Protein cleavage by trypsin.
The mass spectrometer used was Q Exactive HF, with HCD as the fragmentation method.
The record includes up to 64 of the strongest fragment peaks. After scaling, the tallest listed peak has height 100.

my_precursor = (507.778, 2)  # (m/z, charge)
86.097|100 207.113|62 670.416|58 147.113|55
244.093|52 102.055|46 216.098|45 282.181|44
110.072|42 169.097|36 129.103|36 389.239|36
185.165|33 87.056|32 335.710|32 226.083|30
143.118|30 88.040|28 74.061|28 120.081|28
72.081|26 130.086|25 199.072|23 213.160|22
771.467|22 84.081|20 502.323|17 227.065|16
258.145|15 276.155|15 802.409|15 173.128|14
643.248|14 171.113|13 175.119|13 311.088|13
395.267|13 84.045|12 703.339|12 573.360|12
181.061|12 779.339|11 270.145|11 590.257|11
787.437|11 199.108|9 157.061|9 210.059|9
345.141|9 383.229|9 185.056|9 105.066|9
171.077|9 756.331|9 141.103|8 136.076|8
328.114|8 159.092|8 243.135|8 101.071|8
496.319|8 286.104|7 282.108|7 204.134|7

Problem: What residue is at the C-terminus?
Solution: Lysine, written K.

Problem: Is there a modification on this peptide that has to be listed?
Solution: No, nothing to report.

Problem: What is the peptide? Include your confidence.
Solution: NETPAILEK
Est. probability: 99%

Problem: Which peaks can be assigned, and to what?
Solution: 74.061: imm T, 84.045: imm E-H2O, 84.081: imm K-NH3, 86.097: imm L/I, 87.056: a1, 102.055: imm E, 129.103: y1-H2O, 130.086: y1-NH3, 141.103: PA-CO internal, 147.113: y1, 169.097: PA internal, 171.113: TP-CO internal, 199.108: TP internal, 216.098: a2, 226.083: b2-H2O, 227.065: b2-NH3, 243.135: LE internal, 244.093: b2, 258.145: y2-H2O, 270.145: TPA internal, 276.155: y2, 282.181: PAI internal, 328.114: b3-NH3, 335.710: y6++, 345.141: b3, 383.229: TPAI internal, 389.239: y3, 395.267: PAIL internal, 502.323: y4, 573.360: y5, 670.416: y6, 771.467: y7

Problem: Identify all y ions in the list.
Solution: y1, y2, y3, y4, y5, y6 and y7.

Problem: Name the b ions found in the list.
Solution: b2 and b3.

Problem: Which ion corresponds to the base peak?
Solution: m/z 86.097, ion imm L/I, the immonium ion of leucine or isoleucine.

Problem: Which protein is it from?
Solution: Cullin-associated NEDD8-dissociated protein 1 (cand-1, G5ED41, Caenorhabditis elegans), residues 633 to 641.